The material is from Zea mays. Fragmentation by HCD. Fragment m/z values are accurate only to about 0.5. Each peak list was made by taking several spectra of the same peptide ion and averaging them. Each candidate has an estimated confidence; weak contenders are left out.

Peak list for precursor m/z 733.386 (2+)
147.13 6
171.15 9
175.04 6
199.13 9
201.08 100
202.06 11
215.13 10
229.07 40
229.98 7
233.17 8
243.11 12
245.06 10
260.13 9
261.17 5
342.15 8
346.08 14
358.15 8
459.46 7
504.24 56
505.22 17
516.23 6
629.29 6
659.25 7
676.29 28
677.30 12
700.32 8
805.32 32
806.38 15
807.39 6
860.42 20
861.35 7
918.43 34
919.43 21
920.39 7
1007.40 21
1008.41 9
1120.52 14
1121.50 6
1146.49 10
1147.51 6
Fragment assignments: [(175.04, "y1"), (516.23, "y4"), (629.29, "y5"), (700.32, "y6"), (860.42, "y7"), (1007.40, "y8"), (504.24, "y8++"), (1120.52, "y9"), (199.13, "b2"), (346.08, "b3"), (171.15, "a2"), (861.35, "y7 isotope"), (1008.41, "y8 isotope"), (1121.50, "y9 isotope")]
Likeliest peptide: VVM(ox)LFC(cam)ALNNIR
Chance of being right: 0.99
Calculated mass: 1464.7581 Da
Explained intensity: 30%
Order not fixed by the main ion series: N9-I11